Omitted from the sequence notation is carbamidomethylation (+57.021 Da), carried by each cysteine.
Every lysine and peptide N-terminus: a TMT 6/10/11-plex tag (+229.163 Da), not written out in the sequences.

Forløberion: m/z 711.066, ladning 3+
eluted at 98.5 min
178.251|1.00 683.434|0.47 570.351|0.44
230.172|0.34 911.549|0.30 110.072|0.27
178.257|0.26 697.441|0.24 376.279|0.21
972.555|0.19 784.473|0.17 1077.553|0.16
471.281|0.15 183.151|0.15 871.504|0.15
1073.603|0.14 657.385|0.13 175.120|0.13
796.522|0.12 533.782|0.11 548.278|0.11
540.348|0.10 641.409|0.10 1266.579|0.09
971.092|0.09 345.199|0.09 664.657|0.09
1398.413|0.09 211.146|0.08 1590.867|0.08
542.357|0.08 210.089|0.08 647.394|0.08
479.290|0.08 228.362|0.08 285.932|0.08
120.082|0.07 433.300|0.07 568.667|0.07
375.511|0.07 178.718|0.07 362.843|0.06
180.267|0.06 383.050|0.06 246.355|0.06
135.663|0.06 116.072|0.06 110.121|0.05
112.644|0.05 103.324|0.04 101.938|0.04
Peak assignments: y1 = 175.120, y6 = 697.441, y7 = 784.473, y8 = 871.504, y9 = 972.555, y10 = 1073.603, b3 = 471.281, b4 = 570.351, b5 = 683.434, b6 = 796.522, b7 = 911.549, a4 = 542.357, cleaved tag = 230.172
Matches:
- PGSVLIDM(+15.99)TTSSPLLAQR, 99%
Modifications: oxidation on M8 | Calculated monoisotopic mass: 2130.1557 Da | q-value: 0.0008 | Taxon: Desulfitobacterium hafniense | Observed mass: 2130.176 Da

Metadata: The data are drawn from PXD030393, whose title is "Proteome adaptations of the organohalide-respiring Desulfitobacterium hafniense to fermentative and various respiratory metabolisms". The material is from Desulfitobacterium hafniense DCB-2. Recorded for this sample: strain: DCB-2; material: cells; extract: OFF-Gel peptide fraction; fraction: 05. Protease used: trypsin. For these measurements the instrument was Orbitrap Fusion Lumos and fragmentation was done by HCD.